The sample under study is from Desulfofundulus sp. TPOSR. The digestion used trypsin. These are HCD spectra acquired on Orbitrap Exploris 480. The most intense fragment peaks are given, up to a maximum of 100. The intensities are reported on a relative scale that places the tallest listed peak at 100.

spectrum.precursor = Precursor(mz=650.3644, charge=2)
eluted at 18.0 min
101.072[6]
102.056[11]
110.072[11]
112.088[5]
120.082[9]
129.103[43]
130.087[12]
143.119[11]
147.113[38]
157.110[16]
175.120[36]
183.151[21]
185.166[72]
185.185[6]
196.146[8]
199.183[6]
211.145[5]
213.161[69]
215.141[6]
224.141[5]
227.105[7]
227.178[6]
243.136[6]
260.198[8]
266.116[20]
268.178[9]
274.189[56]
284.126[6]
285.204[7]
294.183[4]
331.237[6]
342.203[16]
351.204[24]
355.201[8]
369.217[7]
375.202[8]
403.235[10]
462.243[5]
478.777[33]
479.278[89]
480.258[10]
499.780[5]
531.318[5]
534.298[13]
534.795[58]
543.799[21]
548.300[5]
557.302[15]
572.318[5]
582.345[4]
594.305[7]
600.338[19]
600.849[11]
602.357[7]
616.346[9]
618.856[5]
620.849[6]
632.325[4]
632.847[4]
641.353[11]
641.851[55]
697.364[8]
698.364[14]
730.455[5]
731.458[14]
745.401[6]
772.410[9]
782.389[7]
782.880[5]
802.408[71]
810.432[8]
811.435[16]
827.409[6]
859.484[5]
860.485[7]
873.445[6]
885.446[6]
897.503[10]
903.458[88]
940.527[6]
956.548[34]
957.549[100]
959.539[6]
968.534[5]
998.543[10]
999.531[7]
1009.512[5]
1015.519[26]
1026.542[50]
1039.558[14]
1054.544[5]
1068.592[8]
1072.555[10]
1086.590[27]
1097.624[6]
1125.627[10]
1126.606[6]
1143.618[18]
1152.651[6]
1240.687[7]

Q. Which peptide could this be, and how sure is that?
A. RKPWSLEEVR (prob. 95%)

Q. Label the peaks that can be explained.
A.
| m/z | ion |
|---|---|
| 102.056 | Imm-E |
| 112.088 | Imm-R-NH3 |
| 157.110 | y1-H2O |
| 175.120 | y1 |
| 268.178 | b2-NH3 |
| 274.189 | y2 |
| 285.204 | b2 |
| 403.235 | y3 |
| 572.318 | y9²⁺ |
| 641.353 | precursor-H2O²⁺ |
| 641.851 | precursor-NH3²⁺ |
| 897.503 | b7 |
| 998.543 | a8 |
| 1009.512 | b8-NH3 |
| 1015.519 | y8 |
| 1026.542 | b8 |
| 1125.627 | b9 |
| 1126.606 | y9-NH3 |
| 1143.618 | y9 |
Another precursor seems to contribute: EGPITGEQIAER, charge 2, m/z 650.33; its peaks: b3 284.126, y3 375.202, y5 616.346, y7 802.408, y8 903.458